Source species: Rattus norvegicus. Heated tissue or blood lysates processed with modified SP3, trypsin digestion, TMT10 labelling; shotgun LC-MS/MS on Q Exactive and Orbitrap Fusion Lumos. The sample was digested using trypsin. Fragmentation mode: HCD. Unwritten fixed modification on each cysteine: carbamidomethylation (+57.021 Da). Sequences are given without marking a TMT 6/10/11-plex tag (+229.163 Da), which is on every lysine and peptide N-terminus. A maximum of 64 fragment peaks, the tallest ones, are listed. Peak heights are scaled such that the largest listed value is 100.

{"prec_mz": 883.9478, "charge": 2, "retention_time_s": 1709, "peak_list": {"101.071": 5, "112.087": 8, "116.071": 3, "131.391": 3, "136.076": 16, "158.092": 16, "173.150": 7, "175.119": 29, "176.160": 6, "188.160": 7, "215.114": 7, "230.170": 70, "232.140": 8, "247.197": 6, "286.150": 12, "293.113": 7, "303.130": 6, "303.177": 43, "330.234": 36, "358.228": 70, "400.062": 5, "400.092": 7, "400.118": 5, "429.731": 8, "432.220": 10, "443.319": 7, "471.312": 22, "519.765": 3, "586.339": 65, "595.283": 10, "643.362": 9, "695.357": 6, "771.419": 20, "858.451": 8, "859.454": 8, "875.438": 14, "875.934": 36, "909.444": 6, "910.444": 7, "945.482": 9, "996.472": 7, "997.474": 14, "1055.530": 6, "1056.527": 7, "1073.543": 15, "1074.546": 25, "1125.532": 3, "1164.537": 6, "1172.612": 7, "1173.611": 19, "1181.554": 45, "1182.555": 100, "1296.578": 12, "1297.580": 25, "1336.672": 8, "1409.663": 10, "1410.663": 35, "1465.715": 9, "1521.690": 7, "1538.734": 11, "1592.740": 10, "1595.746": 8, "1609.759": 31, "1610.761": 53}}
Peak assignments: 230.170: intact tag, 358.228: b1, 586.339: b3, 1181.554: y11, 303.177: y3, 330.234: a1, 175.119: y1, 471.312: b2, 771.419: b5, 158.092: y1-NH3, 136.076: imm Y, 1073.543: b8, 875.438: precursor-NH3^2, 1296.578: y12, 286.150: y3-NH3, 595.283: y5, 1409.663: y13, 432.220: y4, 945.482: b7, 643.362: b4, 859.454: b6+i, 858.451: b6, 112.087: imm R-NH3, 232.140: y2, 910.444: y8+i, 1056.527: b8-H2O+i, 215.114: y2-NH3, 996.472: y9, 293.113: int YE, 443.319: a2, 1172.612: b9, 909.444: y8, 1055.530: b8-H2O, 303.130: int QSS, 1164.537: y11-NH3, 101.071: imm Q
ID: QLDGQSSQVYEAGR
Probability: 0.99
Other contenders: none
Molecular formula: C71[13C]4H120N21[15N]O27; Precursor error: +0.7 ppm; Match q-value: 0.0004; Source protein: Zinc finger CCCH domain-containing protein 14 (Zc3h14, Q7TMD5); Protein positions: 246-259; Organism: Rattus norvegicus; Neutral mass: 1765.881 Da; Order not fixed by the main ion series: none